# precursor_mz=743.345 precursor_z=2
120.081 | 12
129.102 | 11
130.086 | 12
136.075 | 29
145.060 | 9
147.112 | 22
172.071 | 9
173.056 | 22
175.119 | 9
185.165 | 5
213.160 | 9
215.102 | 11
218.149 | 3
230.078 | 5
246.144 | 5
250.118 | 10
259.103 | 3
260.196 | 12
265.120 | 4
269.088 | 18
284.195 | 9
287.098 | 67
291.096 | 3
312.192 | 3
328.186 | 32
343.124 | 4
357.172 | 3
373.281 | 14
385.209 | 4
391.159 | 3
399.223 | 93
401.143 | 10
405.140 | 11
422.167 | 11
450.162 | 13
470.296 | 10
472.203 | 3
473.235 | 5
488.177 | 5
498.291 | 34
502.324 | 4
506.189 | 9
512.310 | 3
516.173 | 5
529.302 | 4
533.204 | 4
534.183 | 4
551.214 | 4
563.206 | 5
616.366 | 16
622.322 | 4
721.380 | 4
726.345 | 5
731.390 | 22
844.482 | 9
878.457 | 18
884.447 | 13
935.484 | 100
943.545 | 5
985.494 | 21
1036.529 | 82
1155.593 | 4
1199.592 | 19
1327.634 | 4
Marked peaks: y1+ at 147.112 | y2+ at 260.196 | y3+ at 373.281 | y4+ at 502.324 | y5+ at 616.366 | y6+ at 731.390 | y7+ at 878.457 | y8+ at 935.484 | y9+ at 1036.529 | y10+ at 1199.592 | b2+ at 173.056 | b3+ at 287.098 | b4+ at 450.162 | b5+ at 551.214 | y1-H2O+ at 129.102 | y1-NH3+ at 130.086 | b3-H2O+ at 269.088 | b5-H2O+ at 533.204 | b5-NH3+ at 534.183 | a2+ at 145.060 | a3+ at 259.103 | a4+ at 422.167 | int. GN at 172.071 | int. DN at 230.078 | int. YT at 265.120 | int. DNEL at 472.203 | int. FDNE at 506.189 | F immonium at 120.081 | Y immonium at 136.075
Rank 1: DGNYTGFDNELLK (99%)
Mods: none; Formula: C65H96N16O24; Cleavages seen: 11 of 12; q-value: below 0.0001; Protein's organism: Amycolatopsis mediterranei; Stretches of unproven order: D1-G2

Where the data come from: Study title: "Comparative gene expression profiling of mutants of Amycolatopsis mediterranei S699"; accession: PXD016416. The sample is from Amycolatopsis mediterranei S699. Experimental condition: material: cells. Enzyme used for proteolysis: trypsin. Data acquired on Q Exactive.